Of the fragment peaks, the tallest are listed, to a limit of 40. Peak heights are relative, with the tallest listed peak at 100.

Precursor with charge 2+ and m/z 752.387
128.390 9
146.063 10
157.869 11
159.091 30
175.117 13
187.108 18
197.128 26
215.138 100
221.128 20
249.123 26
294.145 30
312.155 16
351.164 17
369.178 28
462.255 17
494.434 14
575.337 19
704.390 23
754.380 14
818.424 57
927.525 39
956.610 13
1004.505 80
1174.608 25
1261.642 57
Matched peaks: 462.255 y4; 575.337 y5; 704.390 y6; 818.424 y7; 1004.505 y8; 1174.608 y10; 1261.642 y11; 312.155 b3-H2O; 369.178 b4-H2O; 215.138 a2; 159.091 immonium W
Possible identities:
  EISGLWNELDSLK - 99%
Chemical formula: C67H106N16O23
Calculated mass: 1502.7617 Da
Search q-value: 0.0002
Taxon: Homo sapiens
Measured neutral mass: 1502.759 Da
Order taken from the database: E1-I2, G4-L5, D10-K13

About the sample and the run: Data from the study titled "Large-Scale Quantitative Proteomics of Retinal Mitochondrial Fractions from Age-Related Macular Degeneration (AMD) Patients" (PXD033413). The material is from Homo sapiens. Sample conditions: material: retinal pigment epithelium, organelle-enriched fraction; clinical group: no AMD (Minnesota Grading System stage 1). The sample was digested using trypsin. Source instrument: Orbitrap Fusion Lumos.